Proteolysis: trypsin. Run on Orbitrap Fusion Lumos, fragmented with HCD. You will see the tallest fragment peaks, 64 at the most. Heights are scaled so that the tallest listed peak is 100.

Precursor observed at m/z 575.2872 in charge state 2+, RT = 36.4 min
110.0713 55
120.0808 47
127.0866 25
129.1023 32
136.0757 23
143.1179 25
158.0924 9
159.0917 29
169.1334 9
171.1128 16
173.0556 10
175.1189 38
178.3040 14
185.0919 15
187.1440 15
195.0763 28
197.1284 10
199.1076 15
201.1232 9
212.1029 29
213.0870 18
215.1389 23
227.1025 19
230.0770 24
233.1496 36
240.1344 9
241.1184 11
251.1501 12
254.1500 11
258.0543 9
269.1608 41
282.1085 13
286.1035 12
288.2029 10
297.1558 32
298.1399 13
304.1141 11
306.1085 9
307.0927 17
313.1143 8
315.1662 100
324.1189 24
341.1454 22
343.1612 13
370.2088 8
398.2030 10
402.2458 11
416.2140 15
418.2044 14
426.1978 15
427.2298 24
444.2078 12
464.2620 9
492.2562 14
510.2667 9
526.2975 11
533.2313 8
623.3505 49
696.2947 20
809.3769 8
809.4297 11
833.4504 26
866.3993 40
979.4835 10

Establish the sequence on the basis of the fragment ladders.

With m/z 575.2872 and charge 2+, the precursor has a neutral mass of 1148.560 Da.

Beginning at water plus a proton (19.018), read the y ions from the C-terminus:
y2 269.1608: +250.1430 = a mass that would fit H + L/I
y3 370.2088: +101.0480 = T
y4 427.2298: +57.0210 = G
y5 526.2975: +99.0677 = V
y6 623.3505: +97.0530 = P
y7 809.4297: +186.0792 = W
Intact peptide (MH+) less the final y ion: 340.14 = unidentified residues

b series | from N-terminus | start H+ (1.007):
b2 212.1029: +211.0956 = a mass that would fit N + P
b3 341.1454: +129.0425 = E

Partial sequence: <211.0956>EWPVGT<250.1430>.

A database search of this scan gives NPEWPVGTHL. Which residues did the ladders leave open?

211.0956: NP, 211.096 by calculation
250.1430: HL, 250.143 by calculation
Whole peptide: calculated 1148.561 Da, measured 1148.560.

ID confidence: near certain, 99%
What each peak is: immonium H at 110.0713, y6 at 623.3505, y2 at 269.1608, b2 at 212.1029, immonium W at 159.0917, b2-NH3 at 195.0763, y4 at 427.2298, b3-NH3 at 324.1189, b3 at 341.1454, PVGTH internal at 492.2562, y2-H2O at 251.1501, y7 at 809.4297, y5 at 526.2975, PVG internal at 254.1500, y3 at 370.2088